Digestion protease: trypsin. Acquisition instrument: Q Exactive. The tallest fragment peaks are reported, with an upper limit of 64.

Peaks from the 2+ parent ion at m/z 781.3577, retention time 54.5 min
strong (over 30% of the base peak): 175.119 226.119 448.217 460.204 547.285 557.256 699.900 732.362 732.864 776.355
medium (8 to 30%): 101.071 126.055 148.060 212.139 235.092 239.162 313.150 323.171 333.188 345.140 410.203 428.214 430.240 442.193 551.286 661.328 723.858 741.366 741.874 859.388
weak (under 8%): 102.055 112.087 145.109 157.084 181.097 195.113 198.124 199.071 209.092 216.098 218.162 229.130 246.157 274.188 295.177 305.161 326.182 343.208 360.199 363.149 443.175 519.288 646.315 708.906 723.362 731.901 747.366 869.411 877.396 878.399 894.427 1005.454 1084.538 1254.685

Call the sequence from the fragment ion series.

Precursor m/z 781.3577 at 2+ works out to 1560.701 Da neutral mass.

The y ions, taken from the C-terminus, build up from water plus a proton (19.018):
y1 148.060: +129.042 = E
y2 235.092: +87.032 = S
y3 363.149: +128.057 = Q
y4 460.204: +97.055 = P
y5 557.256: +97.052 = P
Mass difference, last y ion to MH+: 1004.45 = a stretch of undetermined residues

For the b series, read from the N-terminus and start from a proton (1.007):
b1 246.157: +245.150 = T with the terminal +144.10
b2 333.188: +87.031 = S
b3 448.217: +115.029 = D
b4 547.285: +99.068 = V
b5 661.328: +114.043 = N
b6 776.355: +115.027 = D
b7 877.396: +101.041 = T
b8 1005.454: +128.058 = Q

matched_peptide = [iTRAQ4plex]-TSDVNDTQPPQSE; calculated_mass = 1560.703 Da.

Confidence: 99%
Ion assignments: 148.060: y1, 235.092: y2, 363.149: y3, 460.204: y4, 557.256: y5, 246.157: b1, 333.188: b2, 448.217: b3, 547.285: b4, 661.328: b5, 776.355: b6, 877.396: b7, 1005.454: b8, 345.140: y3-H2O, 442.193: y4-H2O, 443.175: y4-NH3, 859.388: b7-H2O, 218.162: a1, 519.288: a4, 195.113: internal PP, 198.124: internal QP-CO, 216.098: internal QS, 226.119: internal QP, 313.150: internal PQS, 323.171: internal QPP, 410.203: internal PPQS, 101.071: Imm-Q, 102.055: Imm-E, 145.109: tag ion, 878.399: b7 13C